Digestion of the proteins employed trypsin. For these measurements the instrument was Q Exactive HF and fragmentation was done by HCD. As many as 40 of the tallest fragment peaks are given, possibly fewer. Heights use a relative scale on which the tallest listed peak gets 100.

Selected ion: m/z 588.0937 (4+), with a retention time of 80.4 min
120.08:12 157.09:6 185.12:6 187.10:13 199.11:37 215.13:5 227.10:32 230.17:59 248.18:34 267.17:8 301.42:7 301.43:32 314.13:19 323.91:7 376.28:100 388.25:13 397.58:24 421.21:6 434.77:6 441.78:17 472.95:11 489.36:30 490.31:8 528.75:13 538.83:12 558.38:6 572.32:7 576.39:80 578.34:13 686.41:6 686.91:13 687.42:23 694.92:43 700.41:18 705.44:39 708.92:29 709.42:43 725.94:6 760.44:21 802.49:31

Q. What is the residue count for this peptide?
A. 16 amino acid residues.

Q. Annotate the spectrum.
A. 376.28 -> y1, 576.39 -> y3, 230.17 -> intact tag, 709.42 -> b10(2+) iso1, 705.44 -> y4, 199.11 -> int(PE-CO), 227.10 -> int(PE), 802.49 -> y5, 489.36 -> y2, 708.92 -> b10(2+), 397.58 -> b8(3+), 687.42 -> y4-H2O, 314.13 -> int(PES), 700.41 -> b10-NH3(2+), 441.78 -> b5-NH3(2+), 120.08 -> immonium F, 538.83 -> b7-NH3(2+), 472.95 -> b10(3+), 490.31 -> b6-NH3(2+), 267.17 -> b2(2+), 421.21 -> int(PPPE), 558.38 -> y3-H2O

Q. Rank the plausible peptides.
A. (tmt)-FRLPRPPPPEMPESLK(tmt), firm

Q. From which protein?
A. Solute carrier family 25 member 3 (Slc25a3, Q8VEM8), residues 335 to 350.

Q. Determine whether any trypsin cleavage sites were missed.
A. Total missed: 1 (after R2).

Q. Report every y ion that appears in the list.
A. y1, y2, y3, y4 and y5.